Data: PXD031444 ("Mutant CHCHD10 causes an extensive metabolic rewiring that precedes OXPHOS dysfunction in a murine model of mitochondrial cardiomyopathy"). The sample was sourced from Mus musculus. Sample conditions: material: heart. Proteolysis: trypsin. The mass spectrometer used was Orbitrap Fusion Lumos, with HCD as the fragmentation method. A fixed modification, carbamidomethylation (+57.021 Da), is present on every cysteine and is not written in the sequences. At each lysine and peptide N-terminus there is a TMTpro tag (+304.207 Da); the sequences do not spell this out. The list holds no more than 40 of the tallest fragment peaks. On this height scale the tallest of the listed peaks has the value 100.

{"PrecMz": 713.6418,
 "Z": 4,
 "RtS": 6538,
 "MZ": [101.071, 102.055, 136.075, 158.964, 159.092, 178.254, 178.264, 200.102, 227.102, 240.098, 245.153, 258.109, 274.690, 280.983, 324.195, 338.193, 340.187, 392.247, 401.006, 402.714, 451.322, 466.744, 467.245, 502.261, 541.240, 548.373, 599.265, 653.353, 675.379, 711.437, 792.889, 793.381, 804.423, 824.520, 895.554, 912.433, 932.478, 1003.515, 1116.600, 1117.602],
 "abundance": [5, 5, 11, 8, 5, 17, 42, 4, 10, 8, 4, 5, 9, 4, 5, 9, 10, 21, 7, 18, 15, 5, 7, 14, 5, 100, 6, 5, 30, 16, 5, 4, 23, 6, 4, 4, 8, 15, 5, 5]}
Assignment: SPWEQAIGSDPELLEALYPK (prob. 99%)
Mods: only the fixed ones
Elemental formula: C119[13C]14H205N25[15N]4O39
Calculated monoisotopic mass: 2850.5301 Da
Error: +2.8 ppm
Explained intensity: 68%
Bond coverage: 11 of 19
Protein match: Myozenin-2 (Myoz2, Q9JJW5)
Protein positions: 150-169
Taxon: Mus musculus
Measured neutral mass: 2850.538 Da
Interpreted peaks:
| m/z | ion |
|---|---|
| 101.07 | Q immonium |
| 102.06 | E immonium |
| 136.08 | Y immonium |
| 159.09 | W immonium |
| 200.10 | QA internal |
| 227.10 | PE internal |
| 240.10 | EQ-H2O internal |
| 258.11 | EQ internal |
| 274.69 | y2²⁺ |
| 340.19 | PEL internal |
| 392.25 | b1 |
| 451.32 | y1 |
| 541.24 | PWEQ internal |
| 548.37 | y2 |
| 653.35 | PELLEA internal |
| 675.38 | b3 |
| 711.44 | y3 |
| 804.42 | b4 |
| 824.52 | y4 |
| 895.55 | y5 |
| 932.48 | b5 |
| 1003.52 | b6 |
| 1116.60 | b7 |
| 1117.60 | b7 13C |